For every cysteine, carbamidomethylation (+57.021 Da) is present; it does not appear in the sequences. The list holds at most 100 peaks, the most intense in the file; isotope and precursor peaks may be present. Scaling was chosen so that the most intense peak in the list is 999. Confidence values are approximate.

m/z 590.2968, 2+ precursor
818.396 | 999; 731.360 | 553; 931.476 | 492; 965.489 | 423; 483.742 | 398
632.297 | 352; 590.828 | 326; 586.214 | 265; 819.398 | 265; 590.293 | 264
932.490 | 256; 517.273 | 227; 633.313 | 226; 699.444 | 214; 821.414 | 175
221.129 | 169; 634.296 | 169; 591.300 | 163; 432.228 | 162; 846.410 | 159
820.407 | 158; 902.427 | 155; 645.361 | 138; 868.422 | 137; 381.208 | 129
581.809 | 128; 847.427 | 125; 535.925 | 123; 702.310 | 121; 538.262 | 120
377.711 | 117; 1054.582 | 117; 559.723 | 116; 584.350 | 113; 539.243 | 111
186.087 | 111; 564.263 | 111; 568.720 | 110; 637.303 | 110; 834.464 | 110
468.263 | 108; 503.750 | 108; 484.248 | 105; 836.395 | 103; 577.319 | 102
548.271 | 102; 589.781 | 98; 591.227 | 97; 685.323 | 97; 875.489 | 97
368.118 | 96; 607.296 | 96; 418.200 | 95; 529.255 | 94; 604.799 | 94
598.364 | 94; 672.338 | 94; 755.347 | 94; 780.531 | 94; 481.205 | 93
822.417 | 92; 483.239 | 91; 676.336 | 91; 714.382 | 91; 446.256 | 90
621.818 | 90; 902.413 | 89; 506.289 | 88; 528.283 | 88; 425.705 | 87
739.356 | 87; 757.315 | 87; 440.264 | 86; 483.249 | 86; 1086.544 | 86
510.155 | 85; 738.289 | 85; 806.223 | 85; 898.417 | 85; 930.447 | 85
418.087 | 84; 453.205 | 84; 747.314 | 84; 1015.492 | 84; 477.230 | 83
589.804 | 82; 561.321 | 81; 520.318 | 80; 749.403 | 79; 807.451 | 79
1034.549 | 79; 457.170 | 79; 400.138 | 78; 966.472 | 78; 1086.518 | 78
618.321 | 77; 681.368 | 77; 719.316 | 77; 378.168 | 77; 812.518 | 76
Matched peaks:
mz,ion
418.200,y(4)
517.273,y(5)
632.297,y(6)
731.360,y(7)
818.396,y(8)
931.476,y(9)
1015.492,y(10)-17
930.447,b(9)-18
221.129,a(2)
819.398,y(8) M+1
820.407,y(8) M+2
Suggested sequence: FTLSVDVEGGR 99%
Modifications: none; Calculated mass: 1178.5932 Da; Precursor mass error: -11.9 ppm; Intensity explained: 25%; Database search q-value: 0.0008; Protein match: Phosphatidylinositol 3,4,5-trisphosphate 5-phosphatase 2 (INPPL1, O15357); Residues: 332-342; Protein's organism: Homo sapiens; Neutral mass: 1178.579 Da; Order not fixed by the main ion series: F1-T2, E8-R11

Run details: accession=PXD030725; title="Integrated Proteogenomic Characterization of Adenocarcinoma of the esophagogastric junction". Material from Homo sapiens was analysed. Sample details: material: esophagogastric junction tissue. Protease for the digest: trypsin. Mass spectrometer: autoflex.